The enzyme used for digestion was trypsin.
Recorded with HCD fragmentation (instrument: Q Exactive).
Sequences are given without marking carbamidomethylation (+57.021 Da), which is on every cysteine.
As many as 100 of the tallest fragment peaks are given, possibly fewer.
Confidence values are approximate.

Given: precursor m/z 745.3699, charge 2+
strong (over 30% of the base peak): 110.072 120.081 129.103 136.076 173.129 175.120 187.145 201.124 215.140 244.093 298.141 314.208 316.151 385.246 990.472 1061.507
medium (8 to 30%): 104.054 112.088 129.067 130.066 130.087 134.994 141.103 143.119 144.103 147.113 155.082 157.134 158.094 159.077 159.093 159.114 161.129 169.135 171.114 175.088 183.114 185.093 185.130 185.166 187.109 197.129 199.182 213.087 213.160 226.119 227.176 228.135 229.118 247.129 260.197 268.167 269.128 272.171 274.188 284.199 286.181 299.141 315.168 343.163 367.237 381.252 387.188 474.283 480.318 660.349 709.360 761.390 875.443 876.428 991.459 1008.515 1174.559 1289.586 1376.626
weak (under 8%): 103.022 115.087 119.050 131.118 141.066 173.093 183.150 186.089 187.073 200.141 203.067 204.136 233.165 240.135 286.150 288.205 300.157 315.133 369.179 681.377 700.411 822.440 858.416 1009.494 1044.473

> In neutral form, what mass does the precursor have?
Take the m/z, subtract 1.00728, multiply what remains by 2, and you get 1488.725 Da.

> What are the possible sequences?
ISDLADNTGEWLR (99%)

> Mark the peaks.
- y1, 175.120
- y2, 288.205
- y3, 474.283
- y5, 660.349
- y6, 761.390
- y7, 875.443
- y8, 990.472
- y9, 1061.507
- b2, 201.124
- b3, 316.151
- y1-NH3, 158.094
- y7-NH3, 858.416
- y9-NH3, 1044.473
- b2-H2O, 183.114
- b3-H2O, 298.141
- a2, 173.129
- DLA internal, 300.157
- SDLA internal, 387.188
- R-NH3 immonium, 112.088
- W immonium, 159.093

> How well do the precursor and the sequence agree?
theoretical_mz=745.3677; error=+2.9 ppm.

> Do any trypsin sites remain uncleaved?
Zero missed sites.

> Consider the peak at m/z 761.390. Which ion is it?
m/z: 761.390 | Ion: y6 | Description: the last 6 residues (TGEWLR), charge 1+

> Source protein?
Protein-arginine kinase (mcsB, Q1Q1E9, Kuenenia stuttgartiensis), residues 3 to 15 (other genes whose proteins hold it: 1).